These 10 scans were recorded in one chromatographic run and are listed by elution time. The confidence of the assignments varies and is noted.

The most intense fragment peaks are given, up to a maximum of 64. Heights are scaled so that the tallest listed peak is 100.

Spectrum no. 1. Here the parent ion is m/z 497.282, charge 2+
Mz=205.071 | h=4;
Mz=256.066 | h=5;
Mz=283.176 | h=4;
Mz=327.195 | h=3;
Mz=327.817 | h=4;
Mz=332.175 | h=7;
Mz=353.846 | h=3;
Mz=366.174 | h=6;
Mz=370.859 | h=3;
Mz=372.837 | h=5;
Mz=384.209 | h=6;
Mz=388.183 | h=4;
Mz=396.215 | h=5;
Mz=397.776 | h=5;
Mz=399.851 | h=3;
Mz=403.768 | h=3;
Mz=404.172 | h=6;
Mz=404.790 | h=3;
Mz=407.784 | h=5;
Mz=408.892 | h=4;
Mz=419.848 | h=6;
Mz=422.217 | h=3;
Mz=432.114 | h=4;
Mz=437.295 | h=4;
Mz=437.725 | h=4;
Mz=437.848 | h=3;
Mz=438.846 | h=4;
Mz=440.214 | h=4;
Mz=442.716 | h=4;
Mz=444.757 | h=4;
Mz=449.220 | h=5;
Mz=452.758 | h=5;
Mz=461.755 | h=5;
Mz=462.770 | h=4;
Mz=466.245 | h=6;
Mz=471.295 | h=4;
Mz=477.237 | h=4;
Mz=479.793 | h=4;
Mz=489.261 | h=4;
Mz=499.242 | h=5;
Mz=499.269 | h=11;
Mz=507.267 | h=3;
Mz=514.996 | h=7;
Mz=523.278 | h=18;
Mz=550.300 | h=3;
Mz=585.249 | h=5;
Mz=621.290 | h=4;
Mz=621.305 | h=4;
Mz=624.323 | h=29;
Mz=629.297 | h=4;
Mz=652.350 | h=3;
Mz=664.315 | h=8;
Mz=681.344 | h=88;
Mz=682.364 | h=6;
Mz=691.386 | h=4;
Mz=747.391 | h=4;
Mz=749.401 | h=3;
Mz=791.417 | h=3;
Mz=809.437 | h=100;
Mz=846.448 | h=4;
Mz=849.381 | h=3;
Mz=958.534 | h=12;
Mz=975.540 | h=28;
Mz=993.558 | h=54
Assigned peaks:
  332.175 y(7)-H2O(2+)
  396.215 y(8)-H2O(2+)
  449.220 y(4)-NH3
  452.758 y(9)-H2O(2+)
  466.245 y(4)
  471.295 b(5)
  523.278 y(5)
  624.323 y(6)
  664.315 y(7)-NH3
  681.344 y(7)
  791.417 y(8)-H2O
  809.437 y(8)
  993.558 prec
Ranked matches:
* ALKGTGPHGR | 0.50
* AIKGTGPHGR | 0.50

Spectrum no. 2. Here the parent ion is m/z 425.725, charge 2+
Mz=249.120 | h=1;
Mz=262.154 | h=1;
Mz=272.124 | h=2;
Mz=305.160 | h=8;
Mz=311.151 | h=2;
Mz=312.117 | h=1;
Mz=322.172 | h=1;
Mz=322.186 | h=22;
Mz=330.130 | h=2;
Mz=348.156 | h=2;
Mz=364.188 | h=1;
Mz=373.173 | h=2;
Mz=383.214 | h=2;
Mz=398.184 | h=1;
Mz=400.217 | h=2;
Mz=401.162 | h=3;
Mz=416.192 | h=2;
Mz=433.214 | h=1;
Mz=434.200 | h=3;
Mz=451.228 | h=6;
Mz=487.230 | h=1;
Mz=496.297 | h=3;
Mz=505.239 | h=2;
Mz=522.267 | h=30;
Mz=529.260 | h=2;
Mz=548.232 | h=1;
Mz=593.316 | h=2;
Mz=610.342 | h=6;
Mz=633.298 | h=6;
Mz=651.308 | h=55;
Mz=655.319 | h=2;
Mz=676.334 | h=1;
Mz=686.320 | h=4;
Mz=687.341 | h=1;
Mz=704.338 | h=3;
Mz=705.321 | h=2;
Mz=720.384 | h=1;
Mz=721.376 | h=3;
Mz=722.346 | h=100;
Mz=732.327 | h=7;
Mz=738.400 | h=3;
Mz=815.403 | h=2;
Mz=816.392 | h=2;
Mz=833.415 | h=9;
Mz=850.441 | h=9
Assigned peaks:
  272.124 int. AEA
  305.160 y(2)-NH3
  312.117 int. EAE-H2O
  322.186 y(2)
  330.130 int. EAE
  348.156 int. AEF
  400.217 b(4)
  401.162 int. AEAE
  433.214 y(3)-H2O
  434.200 y(3)-NH3
  451.228 y(3)
  505.239 y(4)-NH3
  522.267 y(4)
  529.260 b(5)
  633.298 y(5)-H2O
  651.308 y(5)
  676.334 b(6)
  704.338 y(6)-H2O
  705.321 y(6)-NH3
  722.346 y(6)
  850.441 prec
Ranked matches:
* KAEAEFR | 0.99
Protein match: Membrane protein insertase YidC (yidC, B8H1E8)
Likely interfering peptide: IQNLHAR (2+, m/z 426.25): y(3) 383.214, y(4) 496.297, y(5) 610.342, y(6) 738.400

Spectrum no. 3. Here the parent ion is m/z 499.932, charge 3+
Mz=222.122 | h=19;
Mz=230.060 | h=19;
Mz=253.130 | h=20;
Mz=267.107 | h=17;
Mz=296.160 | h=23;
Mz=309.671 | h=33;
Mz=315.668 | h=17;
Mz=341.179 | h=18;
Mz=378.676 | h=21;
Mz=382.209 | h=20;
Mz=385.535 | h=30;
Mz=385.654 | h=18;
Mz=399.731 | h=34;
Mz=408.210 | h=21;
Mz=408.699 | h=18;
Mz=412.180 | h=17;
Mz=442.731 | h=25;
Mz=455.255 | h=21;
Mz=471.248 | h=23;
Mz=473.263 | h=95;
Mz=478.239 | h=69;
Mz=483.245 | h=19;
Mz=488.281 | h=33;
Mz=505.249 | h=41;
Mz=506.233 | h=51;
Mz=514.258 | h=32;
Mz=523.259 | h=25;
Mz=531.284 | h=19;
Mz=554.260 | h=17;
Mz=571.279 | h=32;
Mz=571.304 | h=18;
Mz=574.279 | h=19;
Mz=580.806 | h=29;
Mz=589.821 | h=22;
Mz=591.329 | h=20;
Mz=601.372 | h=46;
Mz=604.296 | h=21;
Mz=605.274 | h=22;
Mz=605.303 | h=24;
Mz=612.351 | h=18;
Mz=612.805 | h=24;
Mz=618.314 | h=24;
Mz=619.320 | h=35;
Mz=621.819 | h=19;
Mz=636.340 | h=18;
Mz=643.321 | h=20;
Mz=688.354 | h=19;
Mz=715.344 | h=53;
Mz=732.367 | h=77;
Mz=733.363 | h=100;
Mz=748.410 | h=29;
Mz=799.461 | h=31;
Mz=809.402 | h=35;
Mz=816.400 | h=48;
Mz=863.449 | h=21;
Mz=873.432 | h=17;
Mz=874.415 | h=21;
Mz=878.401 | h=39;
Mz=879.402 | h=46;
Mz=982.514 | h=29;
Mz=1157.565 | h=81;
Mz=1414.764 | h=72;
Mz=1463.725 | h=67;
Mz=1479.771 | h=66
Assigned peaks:
  253.130 b(4)-H2O(2+)
  309.671 b(5)-H2O(2+)
  471.248 y(4)-NH3
  488.281 y(4)
  505.249 b(4)-H2O
  506.233 b(4)-NH3
  523.259 b(4)
  554.260 b(9)-NH3(2+)
  601.372 y(5)
  612.805 y(10)-NH3(2+)
  619.320 b(5)-NH3
  636.340 b(5)
  732.367 b(6)-H2O
  733.363 b(6)-NH3
  748.410 y(6)
  879.402 b(7)-H2O
Ranked matches:
* QKEHLNM(+15.99)LNNLK | 0.90
Protein match: Sec translocon accessory complex subunit YajC (CCNA_02071, A0A0H3CB17)

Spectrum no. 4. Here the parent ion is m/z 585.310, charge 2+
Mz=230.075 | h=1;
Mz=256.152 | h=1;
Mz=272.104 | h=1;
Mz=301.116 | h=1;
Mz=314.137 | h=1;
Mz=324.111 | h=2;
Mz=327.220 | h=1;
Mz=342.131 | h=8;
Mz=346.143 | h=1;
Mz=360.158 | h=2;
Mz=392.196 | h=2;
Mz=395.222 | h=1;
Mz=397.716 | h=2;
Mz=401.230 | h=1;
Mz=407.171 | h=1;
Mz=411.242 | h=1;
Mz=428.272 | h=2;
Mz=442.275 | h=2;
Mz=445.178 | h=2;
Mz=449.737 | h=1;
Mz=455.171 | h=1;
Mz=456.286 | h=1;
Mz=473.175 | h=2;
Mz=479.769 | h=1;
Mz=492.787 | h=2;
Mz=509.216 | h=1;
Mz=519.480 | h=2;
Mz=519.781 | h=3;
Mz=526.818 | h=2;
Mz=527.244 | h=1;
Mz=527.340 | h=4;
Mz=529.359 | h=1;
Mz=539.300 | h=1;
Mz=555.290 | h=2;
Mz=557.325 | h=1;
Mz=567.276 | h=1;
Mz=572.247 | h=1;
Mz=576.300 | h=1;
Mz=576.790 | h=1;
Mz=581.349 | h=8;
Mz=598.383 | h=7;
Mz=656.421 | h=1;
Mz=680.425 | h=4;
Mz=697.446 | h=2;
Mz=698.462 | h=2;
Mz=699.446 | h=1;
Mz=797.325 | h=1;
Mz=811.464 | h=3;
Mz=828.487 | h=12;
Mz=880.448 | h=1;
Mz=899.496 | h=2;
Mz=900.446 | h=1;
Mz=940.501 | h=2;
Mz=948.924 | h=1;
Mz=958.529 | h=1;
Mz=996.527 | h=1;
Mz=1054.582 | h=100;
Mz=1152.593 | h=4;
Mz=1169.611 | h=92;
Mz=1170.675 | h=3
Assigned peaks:
  314.137 a(3)
  342.131 b(3)
  360.158 int. EMV
  411.242 y(3)-NH3
  428.272 y(3)
  445.178 a(4)
  473.175 b(4)
  527.340 y(4)
  576.300 prec-H2O(2+)
  576.790 prec-NH3(2+)
  581.349 y(5)-NH3
  598.383 y(5)
  680.425 y(6)-NH3
  697.446 y(6)
  811.464 y(7)-NH3
  828.487 y(7)
  940.501 y(8)-NH3
  1054.582 y(9)
  1169.611 prec
Ranked matches:
* DPEMVAVRPR | 0.99
Protein match: Cell division protein FtsQ (ftsQ, B8H082)

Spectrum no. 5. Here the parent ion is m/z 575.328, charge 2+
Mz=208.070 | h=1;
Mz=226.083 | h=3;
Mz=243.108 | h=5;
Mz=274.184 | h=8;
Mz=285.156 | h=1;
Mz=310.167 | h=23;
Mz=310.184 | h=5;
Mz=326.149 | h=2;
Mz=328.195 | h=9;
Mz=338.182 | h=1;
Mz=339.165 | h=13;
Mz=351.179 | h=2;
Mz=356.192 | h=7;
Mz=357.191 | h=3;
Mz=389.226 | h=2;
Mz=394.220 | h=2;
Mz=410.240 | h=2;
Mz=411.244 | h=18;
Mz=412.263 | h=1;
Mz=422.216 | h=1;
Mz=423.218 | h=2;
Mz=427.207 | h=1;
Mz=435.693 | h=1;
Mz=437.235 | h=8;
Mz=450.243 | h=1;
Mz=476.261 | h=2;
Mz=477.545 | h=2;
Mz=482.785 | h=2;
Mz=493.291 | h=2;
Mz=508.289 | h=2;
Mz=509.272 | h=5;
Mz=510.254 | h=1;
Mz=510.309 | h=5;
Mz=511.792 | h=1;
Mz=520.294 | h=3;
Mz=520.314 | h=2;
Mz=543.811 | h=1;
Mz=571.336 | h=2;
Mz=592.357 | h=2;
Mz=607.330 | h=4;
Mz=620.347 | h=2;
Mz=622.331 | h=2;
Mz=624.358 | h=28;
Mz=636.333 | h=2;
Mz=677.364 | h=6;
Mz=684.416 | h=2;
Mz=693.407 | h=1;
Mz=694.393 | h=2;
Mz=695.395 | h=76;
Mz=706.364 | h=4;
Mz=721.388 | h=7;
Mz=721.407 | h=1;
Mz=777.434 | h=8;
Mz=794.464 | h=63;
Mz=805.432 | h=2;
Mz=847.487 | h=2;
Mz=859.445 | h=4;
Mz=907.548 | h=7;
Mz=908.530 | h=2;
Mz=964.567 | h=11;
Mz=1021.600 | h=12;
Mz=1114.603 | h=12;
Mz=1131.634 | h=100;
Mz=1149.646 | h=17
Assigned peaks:
  226.083 b(3)-NH3
  243.108 b(3)
  274.184 y(2)
  285.156 int. VAN
  328.195 a(4)
  338.182 b(4)-H2O
  339.165 b(4)-NH3
  351.179 int. NVH
  356.192 b(4)
  389.226 y(7)-NH3(2+)
  394.220 y(3)-NH3
  411.244 y(3)
  422.216 int. ANVH
  450.243 int. NVHV
  482.785 y(9)(2+)
  493.291 y(4)-NH3
  508.289 b(6)-H2O
  509.272 b(6)-NH3
  510.309 y(4)
  607.330 y(5)-NH3
  622.331 b(7)-H2O
  624.358 y(5)
  695.395 y(6)
  721.407 b(8)-H2O
  777.434 y(7)-NH3
  794.464 y(7)
  859.445 b(9)-NH3
  907.548 y(8)
  964.567 y(9)
  1021.600 y(10)
  1149.646 prec
Ranked matches:
* QGGIVANVHVR | 0.99
Protein match: Type I secretion protein CdzB, adaptor (cdzB, A0A0H3C5E3)

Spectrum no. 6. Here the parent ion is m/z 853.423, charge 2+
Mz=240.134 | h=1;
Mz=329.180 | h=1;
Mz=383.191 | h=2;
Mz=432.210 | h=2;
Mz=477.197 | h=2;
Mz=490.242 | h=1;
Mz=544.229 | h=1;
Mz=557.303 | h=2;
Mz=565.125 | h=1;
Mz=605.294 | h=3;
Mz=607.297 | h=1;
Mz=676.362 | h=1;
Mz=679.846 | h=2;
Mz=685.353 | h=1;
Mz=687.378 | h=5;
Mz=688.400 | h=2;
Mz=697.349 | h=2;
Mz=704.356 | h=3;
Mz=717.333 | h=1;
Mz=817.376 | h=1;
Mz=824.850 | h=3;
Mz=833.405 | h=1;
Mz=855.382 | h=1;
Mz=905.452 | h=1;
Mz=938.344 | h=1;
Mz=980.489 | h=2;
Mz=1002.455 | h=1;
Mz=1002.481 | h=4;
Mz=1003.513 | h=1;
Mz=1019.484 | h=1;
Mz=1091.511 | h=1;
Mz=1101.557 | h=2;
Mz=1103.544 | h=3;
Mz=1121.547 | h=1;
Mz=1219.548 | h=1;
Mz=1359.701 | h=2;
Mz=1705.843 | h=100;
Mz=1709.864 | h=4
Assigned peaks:
  477.197 b(4)
  605.294 b(5)
  676.362 a(6)
  679.846 y(13)(2+)
  687.378 y(7)
  704.356 b(6)
  833.405 b(7)
  1002.455 b(9)-NH3
  1002.481 y(10)
  1019.484 b(9)
  1101.557 y(11)
  1705.843 prec
Ranked matches:
* FEAEKVEADAALGEAR | 0.90
Protein match: Chromosome partition protein Smc (smc, B8GZ28)

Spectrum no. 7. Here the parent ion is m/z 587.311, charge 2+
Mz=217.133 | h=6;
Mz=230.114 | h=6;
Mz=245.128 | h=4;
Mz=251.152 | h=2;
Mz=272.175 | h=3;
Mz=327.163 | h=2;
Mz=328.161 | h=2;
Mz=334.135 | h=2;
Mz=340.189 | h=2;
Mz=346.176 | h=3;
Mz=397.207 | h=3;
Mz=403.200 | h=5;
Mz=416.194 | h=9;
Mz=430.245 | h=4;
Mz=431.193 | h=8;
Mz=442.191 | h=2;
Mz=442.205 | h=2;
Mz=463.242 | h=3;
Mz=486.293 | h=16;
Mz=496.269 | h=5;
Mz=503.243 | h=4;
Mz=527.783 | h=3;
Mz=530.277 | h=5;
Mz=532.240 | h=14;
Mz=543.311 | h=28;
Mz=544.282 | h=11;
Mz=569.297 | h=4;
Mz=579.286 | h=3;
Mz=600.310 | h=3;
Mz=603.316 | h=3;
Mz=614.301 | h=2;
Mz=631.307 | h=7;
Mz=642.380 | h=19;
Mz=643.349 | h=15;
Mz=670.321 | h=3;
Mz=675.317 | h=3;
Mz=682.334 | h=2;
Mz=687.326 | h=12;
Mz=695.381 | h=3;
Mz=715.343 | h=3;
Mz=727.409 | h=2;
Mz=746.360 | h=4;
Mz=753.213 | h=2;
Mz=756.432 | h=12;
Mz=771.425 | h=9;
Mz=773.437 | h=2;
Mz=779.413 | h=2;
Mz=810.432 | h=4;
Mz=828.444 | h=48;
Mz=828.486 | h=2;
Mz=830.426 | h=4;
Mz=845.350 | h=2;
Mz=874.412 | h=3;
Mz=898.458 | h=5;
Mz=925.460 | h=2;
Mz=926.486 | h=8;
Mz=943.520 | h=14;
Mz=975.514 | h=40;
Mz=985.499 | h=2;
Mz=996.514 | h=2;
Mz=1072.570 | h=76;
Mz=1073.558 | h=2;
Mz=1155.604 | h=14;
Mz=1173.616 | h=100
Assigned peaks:
  217.133 int. PF-CO
  245.128 int. PF
  328.161 b(3)-H2O
  340.189 int. PLE
  346.176 b(3)
  397.207 int. GPLE
  403.200 b(4)
  431.193 int. PFGE
  486.293 y(4)
  527.783 y(10)-H2O(2+)
  532.240 b(5)
  543.311 y(5)
  603.316 a(6)
  631.307 b(6)
  642.380 y(6)
  670.321 b(7)-H2O
  771.425 y(7)
  810.432 y(8)-H2O
  828.444 y(8)
  898.458 b(9)
  975.514 y(9)
  1072.570 y(10)
  1173.616 prec
Ranked matches:
* TPFGEVGPLEK | 0.99
Protein match: Glycerophosphoryl diester phosphodiesterase (CCNA_02240, A0A0H3C9X0)
Likely interfering peptide: TQWLVNPTGR (2+, m/z 586.31): b(2) 230.114, b(3) 416.194, y(5) 544.282, y(6) 643.349, y(7) 756.432

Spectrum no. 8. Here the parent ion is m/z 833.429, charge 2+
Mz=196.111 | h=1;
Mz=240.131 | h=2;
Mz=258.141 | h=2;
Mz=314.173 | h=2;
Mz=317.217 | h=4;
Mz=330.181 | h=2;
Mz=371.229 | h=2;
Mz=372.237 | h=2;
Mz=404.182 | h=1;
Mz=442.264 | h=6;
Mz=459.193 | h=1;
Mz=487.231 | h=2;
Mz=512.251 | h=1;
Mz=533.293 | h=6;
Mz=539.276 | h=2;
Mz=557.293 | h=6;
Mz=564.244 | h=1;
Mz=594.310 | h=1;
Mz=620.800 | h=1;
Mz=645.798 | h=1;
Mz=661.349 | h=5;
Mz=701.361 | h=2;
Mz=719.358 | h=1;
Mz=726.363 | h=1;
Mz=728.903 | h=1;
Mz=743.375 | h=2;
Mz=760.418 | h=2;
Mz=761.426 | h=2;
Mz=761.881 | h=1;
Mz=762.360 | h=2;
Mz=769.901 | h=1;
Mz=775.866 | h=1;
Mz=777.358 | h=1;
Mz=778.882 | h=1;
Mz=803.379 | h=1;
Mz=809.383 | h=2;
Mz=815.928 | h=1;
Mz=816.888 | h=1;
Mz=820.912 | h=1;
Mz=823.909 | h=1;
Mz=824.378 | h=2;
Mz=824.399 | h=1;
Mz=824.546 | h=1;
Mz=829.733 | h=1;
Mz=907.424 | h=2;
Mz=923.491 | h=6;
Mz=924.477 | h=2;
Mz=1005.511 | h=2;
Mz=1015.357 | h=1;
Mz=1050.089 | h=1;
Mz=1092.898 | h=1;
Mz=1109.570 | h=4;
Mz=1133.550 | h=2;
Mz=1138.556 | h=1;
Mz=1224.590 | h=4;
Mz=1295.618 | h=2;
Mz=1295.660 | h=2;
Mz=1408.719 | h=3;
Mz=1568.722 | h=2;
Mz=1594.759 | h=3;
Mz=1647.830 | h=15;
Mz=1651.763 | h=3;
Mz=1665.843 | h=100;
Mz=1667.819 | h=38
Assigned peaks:
  240.131 b(2)-H2O
  258.141 b(2)
  317.217 y(3)
  371.229 b(3)
  442.264 b(4)
  533.293 y(5)
  539.276 b(5)-H2O
  557.293 b(5)
  564.244 int. DWYV
  661.349 y(6)
  743.375 b(6)
  760.418 y(7)
  923.491 y(8)
  1005.511 b(8)
  1109.570 y(9)
  1133.550 b(9)
  1224.590 y(10)
  1295.618 y(11)
  1408.719 y(12)
  1665.843 prec
Ranked matches:
* EKLADWYVQSEGLK | 0.99
Protein match: Acyl-CoA dehydrogenase (CCNA_02563, A0A0H3C9E8)

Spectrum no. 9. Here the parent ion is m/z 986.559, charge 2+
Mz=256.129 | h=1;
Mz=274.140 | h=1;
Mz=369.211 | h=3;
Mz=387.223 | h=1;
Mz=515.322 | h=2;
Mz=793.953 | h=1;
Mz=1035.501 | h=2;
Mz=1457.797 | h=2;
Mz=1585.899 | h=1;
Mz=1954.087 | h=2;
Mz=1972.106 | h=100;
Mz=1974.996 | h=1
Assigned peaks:
  256.129 b(3)-H2O
  274.140 b(3)
  369.211 b(4)-H2O
  387.223 b(4)
  515.322 b(5)
  1035.501 y(10)
  1457.797 y(14)
  1585.899 y(15)
  1972.106 prec
Ranked matches:
* SVSLKPVLITSGNLTEASR | 0.60
* none of these | 0.40

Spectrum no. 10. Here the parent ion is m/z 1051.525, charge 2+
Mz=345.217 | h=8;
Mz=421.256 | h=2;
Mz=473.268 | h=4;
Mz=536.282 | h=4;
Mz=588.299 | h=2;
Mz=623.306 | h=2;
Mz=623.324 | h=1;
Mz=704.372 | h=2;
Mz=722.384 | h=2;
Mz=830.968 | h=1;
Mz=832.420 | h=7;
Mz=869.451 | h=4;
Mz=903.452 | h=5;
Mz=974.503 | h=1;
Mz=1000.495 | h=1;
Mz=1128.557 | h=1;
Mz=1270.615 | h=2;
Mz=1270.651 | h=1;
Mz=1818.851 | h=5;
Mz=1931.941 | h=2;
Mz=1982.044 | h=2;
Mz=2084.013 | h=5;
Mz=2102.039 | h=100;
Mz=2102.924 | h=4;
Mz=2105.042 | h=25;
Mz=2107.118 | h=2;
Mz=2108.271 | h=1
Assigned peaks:
  345.217 y(3)
  421.256 b(4)
  473.268 y(5)
  536.282 b(5)
  588.299 y(6)
  623.306 b(6)
  704.372 b(7)-H2O
  722.384 b(7)
  832.420 y(8)
  869.451 b(8)
  903.452 y(9)
  974.503 y(10)
  1000.495 b(9)
  1128.557 b(10)
  1270.615 b(12)
  1818.851 y(17)
  1931.941 y(18)
  2102.039 prec
Ranked matches:
* VAIHDSVFMQAAPFDGAPTK | 0.99
Protein match: Aminoacyl peptidase (CCNA_02753, A0A0H3C9W9)

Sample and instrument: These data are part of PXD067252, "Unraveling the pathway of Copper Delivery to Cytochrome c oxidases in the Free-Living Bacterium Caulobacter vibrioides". Taxonomy: Caulobacter vibrioides NA1000. Protein cleavage by trypsin. Mass spectrometer used: timsTOF Pro.